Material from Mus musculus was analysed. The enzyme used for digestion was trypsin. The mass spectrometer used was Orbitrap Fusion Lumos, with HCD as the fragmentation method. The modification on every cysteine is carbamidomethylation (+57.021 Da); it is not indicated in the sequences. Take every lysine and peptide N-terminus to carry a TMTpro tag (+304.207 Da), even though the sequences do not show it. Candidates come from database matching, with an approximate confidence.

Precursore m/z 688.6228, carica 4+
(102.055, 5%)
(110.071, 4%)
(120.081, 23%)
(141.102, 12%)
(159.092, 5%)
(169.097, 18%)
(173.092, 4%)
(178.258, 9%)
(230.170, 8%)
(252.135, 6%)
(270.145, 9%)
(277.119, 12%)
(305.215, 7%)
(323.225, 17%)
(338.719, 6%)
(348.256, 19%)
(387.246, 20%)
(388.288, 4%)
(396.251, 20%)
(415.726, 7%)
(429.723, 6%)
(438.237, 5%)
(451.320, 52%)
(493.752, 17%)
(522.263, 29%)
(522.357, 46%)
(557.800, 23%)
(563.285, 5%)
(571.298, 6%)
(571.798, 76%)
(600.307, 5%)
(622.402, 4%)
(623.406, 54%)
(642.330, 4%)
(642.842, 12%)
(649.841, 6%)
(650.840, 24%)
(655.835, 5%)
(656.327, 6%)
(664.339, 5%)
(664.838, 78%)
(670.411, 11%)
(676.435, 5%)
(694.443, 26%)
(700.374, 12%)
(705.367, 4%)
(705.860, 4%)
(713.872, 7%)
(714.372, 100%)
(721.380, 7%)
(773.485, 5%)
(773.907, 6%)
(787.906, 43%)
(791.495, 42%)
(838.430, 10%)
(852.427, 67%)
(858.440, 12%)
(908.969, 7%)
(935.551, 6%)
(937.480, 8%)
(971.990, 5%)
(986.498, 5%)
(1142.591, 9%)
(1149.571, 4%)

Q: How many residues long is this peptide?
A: Length: 21 residues.

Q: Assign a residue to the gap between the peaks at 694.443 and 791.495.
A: The step is 97.052; proline (P) has residue mass 97.053 and matches it.

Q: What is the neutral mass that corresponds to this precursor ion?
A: 2750.462 Da. Working: subtract the proton mass 1.00728 from the m/z, then multiply by 4.

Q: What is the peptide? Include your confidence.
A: SSNAGHQGVWVFEIGSPATAK (prob. 99%)

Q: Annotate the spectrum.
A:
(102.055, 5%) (imm(E))
(110.071, 4%) (imm(H))
(120.081, 23%) (imm(F))
(141.102, 12%) (int PA-CO)
(159.092, 5%) (imm(W))
(169.097, 18%) (int PA)
(173.092, 4%) (int AT)
(178.258, 9%) (?)
(230.170, 8%) (?)
(252.135, 6%) (int PAT-H2O)
(270.145, 9%) (int PAT)
(277.119, 12%) (int FE)
(305.215, 7%) (whole tag)
(323.225, 17%) (?)
(338.719, 6%) (y4-H2O²⁺)
(348.256, 19%) (?)
(387.246, 20%) (y5-H2O²⁺)
(388.288, 4%) (?)
(396.251, 20%) (y5²⁺)
(415.726, 7%) (?)
(429.723, 6%) (b6²⁺)
(438.237, 5%) (?)
(451.320, 52%) (y1)
(493.752, 17%) (b7²⁺)
(522.263, 29%) (b8²⁺)
(522.357, 46%) (y2)
(557.800, 23%) (?)
(563.285, 5%) (b9-NH3²⁺)
(571.298, 6%) (?)
(571.798, 76%) (b9²⁺)
(600.307, 5%) (?)
(622.402, 4%) (?)
(623.406, 54%) (y3)
(642.330, 4%) (?)
(642.842, 12%) (?)
(649.841, 6%) (?)
(650.840, 24%) (?)
(655.835, 5%) (b10-H2O²⁺)
(656.327, 6%) (b10-NH3²⁺)
(664.339, 5%) (?)
(664.838, 78%) (b10²⁺)
(670.411, 11%) (?)
(676.435, 5%) (y4-H2O)
(694.443, 26%) (y4)
(700.374, 12%) (?)
(705.367, 4%) (b11-H2O²⁺)
(705.860, 4%) (b11-NH3²⁺)
(713.872, 7%) (?)
(714.372, 100%) (b11²⁺)
(721.380, 7%) (b5)
(773.485, 5%) (y5-H2O)
(773.907, 6%) (?)
(787.906, 43%) (b12²⁺)
(791.495, 42%) (y5)
(838.430, 10%) (?)
(852.427, 67%) (b13²⁺)
(858.440, 12%) (b6)
(908.969, 7%) (b14²⁺)
(935.551, 6%) (y7)
(937.480, 8%) (b15²⁺)
(971.990, 5%) (b16-H2O²⁺)
(986.498, 5%) (b7)
(1142.591, 9%) (b9)
(1149.571, 4%) (?)

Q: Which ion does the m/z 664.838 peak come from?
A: m/z: 664.838 | Ion: b10²⁺ | Description: the first 10 residues (SSNAGHQGVW), charge 2+

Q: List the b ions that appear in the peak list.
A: b5, b6, b7, b8, b9, b10, b11, b12, b13, b14 and b15.

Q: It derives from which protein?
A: Nidogen-1 (Nid1, P10493), residues 252 to 272.

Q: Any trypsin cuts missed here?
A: Count: 0.